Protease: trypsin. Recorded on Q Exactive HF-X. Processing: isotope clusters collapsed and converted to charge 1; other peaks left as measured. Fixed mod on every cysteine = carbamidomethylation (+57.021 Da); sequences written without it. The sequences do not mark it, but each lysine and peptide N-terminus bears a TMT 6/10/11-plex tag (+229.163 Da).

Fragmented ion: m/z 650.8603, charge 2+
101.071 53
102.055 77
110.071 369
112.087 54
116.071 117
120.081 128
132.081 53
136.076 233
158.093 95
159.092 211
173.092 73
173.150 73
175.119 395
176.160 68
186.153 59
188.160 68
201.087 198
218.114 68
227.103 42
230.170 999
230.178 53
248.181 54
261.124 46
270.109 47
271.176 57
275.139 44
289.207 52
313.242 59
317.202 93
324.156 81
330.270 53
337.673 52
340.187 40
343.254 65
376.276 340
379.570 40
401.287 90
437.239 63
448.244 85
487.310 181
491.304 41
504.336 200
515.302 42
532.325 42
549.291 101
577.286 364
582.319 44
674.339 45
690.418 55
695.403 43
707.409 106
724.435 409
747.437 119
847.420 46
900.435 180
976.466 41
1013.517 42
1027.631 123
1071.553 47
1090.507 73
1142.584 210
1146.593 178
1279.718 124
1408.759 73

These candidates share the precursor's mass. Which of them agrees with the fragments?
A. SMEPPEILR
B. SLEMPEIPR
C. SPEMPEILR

(A)
b and y ions matched: 9 for A, 2 for B and 6 for C.

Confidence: near certain
Peak labels: 102.055 = imm E | 112.087 = imm R-NH3 | 158.093 = y1-NH3 | 175.119 = y1 | 230.170 = whole tag | 271.176 = y2-NH3 | 289.207 = a1 | 317.202 = b1 | 324.156 = int(EPP) | 340.187 = int(PEI) | 401.287 = y3 | 437.239 = int(PPEI) | 448.244 = b2 | 549.291 = a3 | 577.286 = b3 | 674.339 = b4 | 707.409 = y6-NH3 | 724.435 = y6 | 900.435 = b6 | 1013.517 = b7